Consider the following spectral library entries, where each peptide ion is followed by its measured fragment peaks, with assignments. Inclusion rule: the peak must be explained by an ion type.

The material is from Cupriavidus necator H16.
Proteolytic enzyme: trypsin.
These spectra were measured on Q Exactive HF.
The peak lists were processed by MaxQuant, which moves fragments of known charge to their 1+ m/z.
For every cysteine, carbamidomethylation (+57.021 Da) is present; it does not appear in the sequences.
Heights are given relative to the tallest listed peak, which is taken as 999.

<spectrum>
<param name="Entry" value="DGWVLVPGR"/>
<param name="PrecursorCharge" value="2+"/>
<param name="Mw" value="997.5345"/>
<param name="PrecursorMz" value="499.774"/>
<mz>159.092 175.120 213.160 312.167 329.193 341.126 359.135 428.262 458.204 541.346 640.414</mz>
<relInt>999 77 28 115 206 28 135 112 24 329 197</relInt>
<assignment>"immonium W" "y1+" "internal VL" "y3-NH3+" "y3+" "b3-H2O+" "b3+" "y4+" "b4+" "y5+" "y6+"</assignment>
</spectrum>
How sure: 99%

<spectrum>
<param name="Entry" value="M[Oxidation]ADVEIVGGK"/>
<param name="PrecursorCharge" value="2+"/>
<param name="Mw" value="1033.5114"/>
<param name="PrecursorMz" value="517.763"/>
<mz>102.055 129.102 130.086 147.113 155.082 186.125 187.108 191.085 204.135 215.103 219.080 229.118 261.156 270.108 334.110 344.145 360.224 457.230 473.309 602.350 701.420 816.445</mz>
<relInt>110 711 219 361 194 73 128 794 290 87 346 87 999 145 130 208 533 104 145 175 127 326</relInt>
<assignment>"immonium E" "y1-H2O+" "y1-NH3+" "y1+" "b2-CH4SO+" "y2-H2O+" "y2-NH3+" "a2+" "y2+" "internal DV" "b2+" "internal VE" "y3+" "b3-CH4SO+" "b3+" "internal DVE" "y4+" "internal DVEI" "y5+" "y6+" "y7+" "y8+"</assignment>
</spectrum>
How sure: 99%

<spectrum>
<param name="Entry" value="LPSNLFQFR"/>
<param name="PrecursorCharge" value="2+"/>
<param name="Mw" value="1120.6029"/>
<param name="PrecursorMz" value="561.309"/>
<mz>101.071 120.081 175.120 183.149 211.145 299.136 450.249 597.313 710.394 824.437 911.473 1008.525</mz>
<relInt>133 652 287 246 220 189 172 399 235 244 999 170</relInt>
<assignment>"immonium Q" "immonium F" "y1+" "a2+" "b2+" "internal PSN" "y3+" "y4+" "y5+" "y6+" "y7+" "y8+"</assignment>
</spectrum>
How sure: 99%